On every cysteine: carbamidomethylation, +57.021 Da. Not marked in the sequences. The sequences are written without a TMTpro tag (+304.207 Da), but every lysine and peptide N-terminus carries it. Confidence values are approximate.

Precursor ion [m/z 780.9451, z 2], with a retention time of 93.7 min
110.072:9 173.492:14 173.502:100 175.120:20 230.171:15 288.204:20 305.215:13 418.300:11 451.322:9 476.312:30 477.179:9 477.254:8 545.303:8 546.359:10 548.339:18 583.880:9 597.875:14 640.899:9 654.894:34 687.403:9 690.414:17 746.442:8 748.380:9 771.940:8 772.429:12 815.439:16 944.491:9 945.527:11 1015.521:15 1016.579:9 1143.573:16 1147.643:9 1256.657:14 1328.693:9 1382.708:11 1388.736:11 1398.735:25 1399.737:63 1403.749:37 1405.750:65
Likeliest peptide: LQAEAQAQELR (good)
Chemical formula: C60[13C]7H114N18[15N]2O22 | Backbone bonds with an ion: 8 of 10 | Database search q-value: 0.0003 | Order not fixed by the main ion series: A5-Q6, Q8-E9
Peak labels: 288.20 is y2, 175.12 is y1, 815.44 is y7, 1143.57 is y10, 1015.52 is y9, 1256.66 is b9-NH3, 305.22 is intact tag, 772.43 is precursor-NH3(2+), 418.30 is b1, 945.53 is b6, 546.36 is b2, 944.49 is y8, 1016.58 is b7, 746.44 is b4, 771.94 is precursor-H2O(2+), 545.30 is y4

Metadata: Taxonomy: Mus musculus. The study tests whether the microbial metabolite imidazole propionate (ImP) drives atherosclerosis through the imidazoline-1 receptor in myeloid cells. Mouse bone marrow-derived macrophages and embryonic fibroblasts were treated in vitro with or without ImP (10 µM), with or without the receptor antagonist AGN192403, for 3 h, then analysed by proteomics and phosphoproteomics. The protease here was trypsin. Which instrument and fragmentation? Orbitrap Fusion and HCD.